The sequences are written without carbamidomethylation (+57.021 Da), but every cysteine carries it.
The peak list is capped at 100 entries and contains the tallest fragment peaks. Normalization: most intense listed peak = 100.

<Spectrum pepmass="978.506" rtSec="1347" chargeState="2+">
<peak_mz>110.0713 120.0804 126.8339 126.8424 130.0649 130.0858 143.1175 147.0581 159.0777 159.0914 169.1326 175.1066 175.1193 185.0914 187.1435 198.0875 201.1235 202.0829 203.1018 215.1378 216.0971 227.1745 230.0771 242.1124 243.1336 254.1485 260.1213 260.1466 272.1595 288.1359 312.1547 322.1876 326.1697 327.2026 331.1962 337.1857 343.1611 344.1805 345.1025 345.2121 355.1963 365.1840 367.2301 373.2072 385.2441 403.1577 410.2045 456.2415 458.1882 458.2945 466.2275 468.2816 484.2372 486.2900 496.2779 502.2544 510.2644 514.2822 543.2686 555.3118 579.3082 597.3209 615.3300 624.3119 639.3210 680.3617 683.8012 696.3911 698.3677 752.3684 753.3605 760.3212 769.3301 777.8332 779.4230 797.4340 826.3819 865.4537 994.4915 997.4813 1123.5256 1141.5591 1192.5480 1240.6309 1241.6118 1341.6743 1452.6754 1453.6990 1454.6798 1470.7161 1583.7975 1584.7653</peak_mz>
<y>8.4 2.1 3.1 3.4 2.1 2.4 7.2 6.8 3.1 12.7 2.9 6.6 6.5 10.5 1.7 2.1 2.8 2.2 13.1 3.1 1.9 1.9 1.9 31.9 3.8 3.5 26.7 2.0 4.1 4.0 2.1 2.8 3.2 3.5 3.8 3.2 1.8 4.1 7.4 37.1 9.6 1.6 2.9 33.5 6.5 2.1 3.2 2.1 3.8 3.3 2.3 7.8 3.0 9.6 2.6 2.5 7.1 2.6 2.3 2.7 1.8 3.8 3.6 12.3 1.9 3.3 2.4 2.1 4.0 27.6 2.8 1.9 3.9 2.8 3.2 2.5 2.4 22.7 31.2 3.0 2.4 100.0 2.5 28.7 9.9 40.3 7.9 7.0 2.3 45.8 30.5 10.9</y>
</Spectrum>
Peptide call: TTGIIETVFEIQNSTFR
Estimated confidence: near certain
PTMs: none | Chemical formula: C87H138N22O29 | Matched intensity: 77% | Bonds covered: 14 of 16 | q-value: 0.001 | Taxon: Dictyostelium discoideum | Residues whose order the peaks leave open: S14-T15
Peak labels:
mz,ion
120.08,imm. F
159.08,int. TG
175.11,a(2)
175.12,y(1)
185.09,b(2)-H2O
201.12,int. TV
202.08,int. NS
203.10,b(2)
215.14,int. IE-CO
227.17,int. II
242.11,b(3)-H2O
243.13,int. IE
254.15,int. TGI-H2O
260.12,b(3)
272.16,int. TGI
322.19,y(2)
326.17,int. IET-H2O
344.18,int. IET
345.21,a(4)
355.20,b(4)-H2O
373.21,b(4)
385.24,int. TGII
458.29,a(5)
468.28,b(5)-H2O
486.29,b(5)
510.26,y(4)
597.32,b(6)-H2O
615.33,b(6)
624.31,y(5)
698.37,b(7)-H2O
752.37,y(6)
797.43,b(8)-H2O
865.45,y(7)
994.49,y(8)
1141.56,y(9)
1240.63,y(10)
1341.67,y(11)
1453.70,y(12)-NH3
1470.72,y(12)
1583.80,y(13)

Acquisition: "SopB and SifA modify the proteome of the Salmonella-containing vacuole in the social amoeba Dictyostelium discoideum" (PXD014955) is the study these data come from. Organisms in this study: Dictyostelium discoideum and Salmonella enterica subsp. enterica serovar Typhimurium str. 14028S. Experimental condition: fraction: gel slice 7. The sample was digested using trypsin. For these measurements the instrument was Q Exactive and fragmentation was done by HCD.